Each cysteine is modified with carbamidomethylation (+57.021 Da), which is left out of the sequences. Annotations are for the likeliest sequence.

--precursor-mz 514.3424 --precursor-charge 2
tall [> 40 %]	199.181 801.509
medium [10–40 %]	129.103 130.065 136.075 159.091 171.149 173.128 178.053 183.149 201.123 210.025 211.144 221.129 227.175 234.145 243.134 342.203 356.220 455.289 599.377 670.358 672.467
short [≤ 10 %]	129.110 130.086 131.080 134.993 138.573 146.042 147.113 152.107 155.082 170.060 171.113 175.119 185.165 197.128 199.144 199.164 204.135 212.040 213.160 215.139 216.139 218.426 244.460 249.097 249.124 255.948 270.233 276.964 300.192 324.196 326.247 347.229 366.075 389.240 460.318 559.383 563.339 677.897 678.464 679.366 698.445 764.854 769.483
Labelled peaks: 147.11 [y1 +K], 234.15 [y2 +S], 347.23 [y3 +I], 460.32 [y4 +L], 559.38 [y5 +V], 672.47 [y6 +L], 801.51 [y7 +E], 227.18 [b2 +LI], 356.22 [b3 +E], 129.10 [y1-H2O], 130.09 [y1-NH3], 199.18 [a2], 326.25 [LVL internal], 342.20 [ELV internal], 455.29 [IELV internal]
Leading candidate: LIELVLISK - almost certain, 99%
Chemical formula: C49H90N10O13; Explained intensity: 46%; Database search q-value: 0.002; Protein match: B box-type domain-containing protein (DDB_G0283255, Q54RD1); Organism: Dictyostelium discoideum

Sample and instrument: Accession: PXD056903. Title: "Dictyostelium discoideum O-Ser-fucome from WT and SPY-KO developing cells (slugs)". The sample originates from Dictyostelium discoideum. O-fucosylated proteins of Dictyostelium discoideum slugs were captured by immunoprecipitation with anti-O-Ser-fucose antibodies. Wild-type AX3 was compared with a spy knockout lacking the O-fucosyltransferase, using three biological replicates with three technical replicates each. Sample details: strain: AX3; genotype: wild type; treatment: immunoprecipitation with anti-O-Ser-fucose antibody; extract: anti-FOS immunoprecipitate. Protease: trypsin. Fragment spectra were generated by HCD and measured on Q Exactive Plus.